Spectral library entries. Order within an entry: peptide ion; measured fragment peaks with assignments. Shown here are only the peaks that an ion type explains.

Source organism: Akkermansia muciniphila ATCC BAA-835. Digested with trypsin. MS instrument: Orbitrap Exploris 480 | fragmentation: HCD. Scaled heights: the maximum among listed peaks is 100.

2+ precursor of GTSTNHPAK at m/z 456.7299
110.071 Th, 21 (immonium H)
129.102 Th, 78 (y1-18)
130.086 Th, 14 (y1-17)
131.082 Th, 41 (a2)
147.113 Th, 32 (y1)
159.076 Th, 35 (b2)
218.148 Th, 19 (y2)
228.097 Th, 18 (b3-18)
315.203 Th, 100 (y3)
353.155 Th, 12 (TNH internal)
377.695 Th, 34 (y7^2)
428.215 Th, 22 (y8^2)
447.721 Th, 25 (prec-18^2)
566.302 Th, 12 (y5)
580.243 Th, 12 (b6-18)
598.258 Th, 12 (b6)
667.350 Th, 37 (y6)
754.385 Th, 92 (y7)
766.336 Th, 10 (b8)
Certainty: 99%

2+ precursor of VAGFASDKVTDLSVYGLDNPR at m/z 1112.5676
171.113 Th, 7 (b2)
175.119 Th, 8 (y1)
228.134 Th, 15 (b3)
255.145 Th, 8 (y2-17)
272.172 Th, 24 (y2)
276.133 Th, 11 (AGF internal)
347.171 Th, 15 (AGFA internal)
375.204 Th, 14 (b4)
386.214 Th, 66 (y3)
418.244 Th, 12 (a5)
446.237 Th, 12 (b5)
501.241 Th, 14 (y4)
614.325 Th, 7 (y5)
630.292 Th, 7 (b7-18)
648.296 Th, 20 (b7)
671.348 Th, 37 (y6)
776.391 Th, 29 (b8)
788.921 Th, 12 (y14^2)
789.421 Th, 13 (y14^2 M+1)
834.411 Th, 50 (y7)
847.467 Th, 8 (a9)
857.452 Th, 15 (b9-18)
875.462 Th, 61 (b9)
889.954 Th, 13 (y16^2)
925.469 Th, 12 (y17^2)
933.478 Th, 20 (y8)
976.507 Th, 15 (b10)
1020.509 Th, 52 (y9)
1027.513 Th, 29 (y19^2)
1063.036 Th, 18 (y20^2)
1091.536 Th, 36 (b11)
1103.568 Th, 31 (prec-18^2)
1104.059 Th, 55 (prec-17^2)
1133.594 Th, 60 (y10)
1204.615 Th, 14 (b12)
1248.621 Th, 34 (y11)
1349.670 Th, 100 (y12)
1390.716 Th, 8 (b14)
1448.741 Th, 57 (y13)
1576.830 Th, 17 (y14)
1691.872 Th, 10 (y15)
1778.905 Th, 12 (y16)
1838.919 Th, 7 (b18)
Certainty: 99%

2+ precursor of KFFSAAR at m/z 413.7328
101.107 Th, 4 (a1)
120.081 Th, 7 (immonium F)
158.092 Th, 2 (y1-17)
175.119 Th, 8 (y1)
229.130 Th, 3 (y2-17)
246.158 Th, 1 (y2)
248.177 Th, 2 (a2)
258.161 Th, 4 (b2-18)
259.144 Th, 4 (b2-17)
276.169 Th, 4 (b2)
300.167 Th, 2 (y3-17)
317.192 Th, 2 (y3)
377.179 Th, 1 (FSAA internal)
382.177 Th, 1 (FFS internal)
387.199 Th, 2 (y4-17)
395.245 Th, 1 (a3)
404.225 Th, 21 (y4)
404.722 Th, 2 (prec-18^2)
405.219 Th, 16 (prec-17^2)
423.239 Th, 1 (b3)
533.286 Th, 2 (y5-18)
534.266 Th, 3 (y5-17)
551.293 Th, 91 (y5)
698.361 Th, 100 (y6)
Certainty: 99%

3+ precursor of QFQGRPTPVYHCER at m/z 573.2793
101.071 Th, 7 (a1)
110.071 Th, 15 (immonium H)
136.076 Th, 9 (immonium Y)
175.119 Th, 13 (y1)
248.139 Th, 9 (a2)
272.619 Th, 11 (y4^2)
354.150 Th, 6 (y5^2)
387.165 Th, 5 (b3-17)
399.698 Th, 4 (b7-17^2)
407.171 Th, 10 (y3)
452.211 Th, 8 (y7^2)
544.230 Th, 24 (y4)
567.276 Th, 71 (prec-18^3)
567.607 Th, 100 (prec-17^3)
600.288 Th, 5 (b5-17)
657.821 Th, 18 (y11^2)
707.290 Th, 30 (y5)
713.345 Th, 7 (y12-17^2)
721.851 Th, 38 (y12^2)
795.385 Th, 18 (y13^2)
798.392 Th, 15 (b7-17)
806.365 Th, 6 (y6)
903.412 Th, 11 (y7)
994.512 Th, 10 (b9-17)
1101.515 Th, 4 (y9)
Certainty: 99%